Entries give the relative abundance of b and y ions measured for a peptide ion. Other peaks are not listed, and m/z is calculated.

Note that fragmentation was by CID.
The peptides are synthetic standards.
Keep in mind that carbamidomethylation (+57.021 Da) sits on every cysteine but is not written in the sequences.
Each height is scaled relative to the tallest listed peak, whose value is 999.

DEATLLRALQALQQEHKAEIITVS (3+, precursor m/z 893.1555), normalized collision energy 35
306.166 14 y3
419.250 29 y4
430.758 29 y8^2
492.280 14 b9^2
499.287 29 y9^2
530.246 87 b5
556.309 101 b10^2
591.828 203 b11^2
627.838 29 y11^2
643.330 29 b6
648.370 116 b12^2
661.377 29 y6
691.867 14 y12^2
712.399 29 b13^2
732.414 87 y7
748.409 72 y13^2
776.428 58 b14^2
783.928 101 y14^2
799.431 101 b7
840.949 246 b15^2
847.957 43 y15^2
860.509 101 y8
870.468 87 b8
904.499 14 y16^2
909.479 101 b16^2
940.018 14 y17^2
973.526 145 b17^2
983.552 87 b9
997.568 43 y9
1009.045 145 b18^2
1018.068 29 y18^2
1073.566 376 b19^2
1074.610 145 y19^2
1111.611 101 b10
1126.610 43 y10
1130.108 608 b20^2
1131.152 232 y20^2
1181.676 43 y21^2
1182.648 101 b11
1186.650 999 b21^2
1217.195 43 y22^2
1237.174 261 b22^2
1286.708 29 b23^2
1295.732 87 b12
1423.790 58 b13
1680.891 14 b15

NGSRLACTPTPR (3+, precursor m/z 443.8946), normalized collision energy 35
235.640 307 y4^2
272.172 77 y2
286.164 115 y5^2
300.167 77 b6^2
366.179 115 y6^2
373.219 77 y3
380.182 154 b7^2
401.697 884 y7^2
415.205 38 b4
430.706 538 b8^2
470.272 999 y4
528.289 77 b5
529.756 77 b10^2
536.290 115 y9^2
571.320 230 y5
579.806 307 y10^2
599.326 115 b6
608.317 192 y11^2
731.350 77 y6
759.357 77 b7
860.404 77 b8

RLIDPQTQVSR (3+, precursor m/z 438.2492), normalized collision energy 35
262.151 187 y2
295.666 250 y5^2
361.219 250 y3
362.211 375 b6^2
408.222 687 y7^2
412.735 375 b7^2
476.764 187 b8^2
489.278 312 y4
498.303 999 b4
526.298 250 b9^2
590.326 375 y5
723.415 125 b6

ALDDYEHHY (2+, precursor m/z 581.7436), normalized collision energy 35
182.081 20 y1
185.128 130 b2
293.124 10 y4^2
300.155 100 b3
319.140 170 y2
374.656 80 y5^2
415.182 110 b4
432.170 160 y6^2
456.199 220 y3
489.683 999 y7^2
491.207 230 b8^2
546.225 440 y8^2
585.242 30 y4
707.288 40 b6
748.305 360 y5
844.347 70 b7
863.332 310 y6
978.359 909 y7
981.406 90 b8

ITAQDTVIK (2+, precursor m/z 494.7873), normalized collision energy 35
147.113 20 y1
215.139 270 b2
260.197 30 y2
286.176 10 b3
359.265 20 y3
387.721 140 y7^2
414.235 30 b4
438.245 120 y8^2
460.313 50 y4
529.262 40 b5
575.340 120 y5
703.398 170 y6
729.378 30 b7
774.436 999 y7
842.462 60 b8
875.483 190 y8

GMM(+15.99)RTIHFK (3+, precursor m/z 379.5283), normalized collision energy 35
147.113 20 y1
189.069 90 b2
216.124 50 y3^2
246.607 10 b4^2
294.181 80 y2
297.130 40 b5^2
323.190 10 y5^2
336.105 30 b3
353.672 50 b6^2
401.240 120 y6^2
422.202 120 b7^2
431.240 240 y3
474.758 999 y7^2
492.206 30 b4
495.736 70 b8^2
540.278 80 y8^2
544.324 30 y4
593.253 20 b5
645.372 10 y5
706.337 20 b6

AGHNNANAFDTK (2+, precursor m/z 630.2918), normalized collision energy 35
248.160 190 y2
266.125 50 b3
363.187 60 y3
380.168 50 b4
494.211 50 b5
510.256 50 y4
557.239 40 b11^2
565.248 60 b6
566.263 999 y10^2
581.293 70 y5
594.773 90 y11^2
679.291 40 b7
695.336 80 y6
750.328 50 b8
766.373 80 y7
880.416 160 y8
897.396 80 b9
994.459 240 y9
1012.423 330 b10
1113.471 40 b11

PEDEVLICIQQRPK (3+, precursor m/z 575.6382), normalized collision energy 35
227.103 60 b2
244.166 20 y2
342.130 60 b3
385.238 10 y6^2
400.267 40 y3
465.253 80 y7^2
471.172 30 b4
521.795 60 y8^2
528.325 80 y4
570.241 10 b5
627.871 120 y10^2
656.384 120 y5
683.325 120 b6
692.392 130 y11^2
741.375 60 b12^2
749.906 999 y12^2
769.468 80 y6
796.409 50 b7
814.427 569 y13^2
929.499 100 y7
956.439 20 b8
1042.583 20 y8

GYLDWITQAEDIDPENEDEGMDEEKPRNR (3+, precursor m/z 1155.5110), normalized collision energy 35
400.230 20 y6^2
449.203 20 b4
464.752 30 y7^2
522.265 20 y8^2
587.785 10 y9^2
616.296 50 y10^2
635.282 30 b5
670.411 20 y5
680.817 80 y11^2
738.331 20 y12^2
748.366 60 b6
802.852 30 y13^2
849.414 20 b7
859.874 20 y14^2
924.395 10 y15^2
928.496 30 y7
972.921 999 y16^2
977.473 40 b8
1030.435 120 y17^2
1043.523 10 y8
1048.510 30 b9
1086.977 120 y18^2
1144.490 40 y19^2
1177.552 30 b10
1209.011 30 y20^2
1244.530 170 y21^2
1292.579 30 b11
1308.559 20 y22^2
1359.083 300 y23^2
1360.627 50 y11
1405.663 30 b12
1415.625 130 y24^2
1462.109 10 b25^2
1508.665 40 y25^2
1520.690 120 b13
1566.178 50 y26^2
1645.707 20 b28^2
1944.835 10 y16